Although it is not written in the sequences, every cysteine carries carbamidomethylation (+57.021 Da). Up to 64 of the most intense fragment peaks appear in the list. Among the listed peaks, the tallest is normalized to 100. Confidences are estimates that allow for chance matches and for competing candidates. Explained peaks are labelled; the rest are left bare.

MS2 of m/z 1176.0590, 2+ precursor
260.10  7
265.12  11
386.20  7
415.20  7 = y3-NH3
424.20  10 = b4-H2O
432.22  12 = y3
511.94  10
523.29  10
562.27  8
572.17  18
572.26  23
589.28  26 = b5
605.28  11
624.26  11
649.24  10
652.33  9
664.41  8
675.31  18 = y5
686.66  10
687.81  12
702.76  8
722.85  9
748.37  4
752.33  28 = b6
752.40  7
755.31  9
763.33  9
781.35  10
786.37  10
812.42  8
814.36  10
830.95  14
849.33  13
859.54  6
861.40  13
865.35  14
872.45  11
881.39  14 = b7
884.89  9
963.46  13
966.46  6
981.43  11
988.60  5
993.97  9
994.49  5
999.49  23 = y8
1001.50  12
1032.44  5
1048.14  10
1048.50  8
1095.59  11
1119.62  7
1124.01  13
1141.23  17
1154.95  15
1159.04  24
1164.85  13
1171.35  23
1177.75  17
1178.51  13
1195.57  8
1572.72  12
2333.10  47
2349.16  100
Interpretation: QQNAFYEILNMPNLNEEQR (confidence 70%)

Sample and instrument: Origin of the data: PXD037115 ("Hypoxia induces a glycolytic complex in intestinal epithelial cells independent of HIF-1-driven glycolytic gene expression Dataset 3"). The sample derives from Homo sapiens. The sample: strain: Caco-2; material: cells. The enzyme used for digestion was trypsin. Measured on Q Exactive. These are deconvoluted peaks, so an ion of higher charge, the precursor included, can appear at its 1+ m/z.